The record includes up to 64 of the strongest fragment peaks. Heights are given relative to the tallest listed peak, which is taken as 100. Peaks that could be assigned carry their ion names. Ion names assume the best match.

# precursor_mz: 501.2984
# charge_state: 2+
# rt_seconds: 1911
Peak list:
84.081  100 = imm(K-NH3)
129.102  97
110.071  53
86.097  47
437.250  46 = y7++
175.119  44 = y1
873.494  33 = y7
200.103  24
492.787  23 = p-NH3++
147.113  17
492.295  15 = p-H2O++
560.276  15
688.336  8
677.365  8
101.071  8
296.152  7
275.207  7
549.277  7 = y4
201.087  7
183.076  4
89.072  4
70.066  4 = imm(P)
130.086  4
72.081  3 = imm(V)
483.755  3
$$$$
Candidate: KPVKTWSR
Confidence: 98%
Mods: none
Formula: C46H76N14O11
Explained intensity: 47%
Protein's organism: Pseudomonas putida
Precursor neutral mass: 1000.582 Da
Stretches of unproven order: P2-K4, T5-S7

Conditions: organism=Pseudomonas putida KT2440. Conditions of this sample: strain: PaW85 (KT2440 isogenic); material: whole cells; genotype: truA deletion; medium: M9 glucose + casamino acids; time: mid-log phase. Proteolytic enzyme: trypsin. Spectrometer: LTQ Orbitrap XL.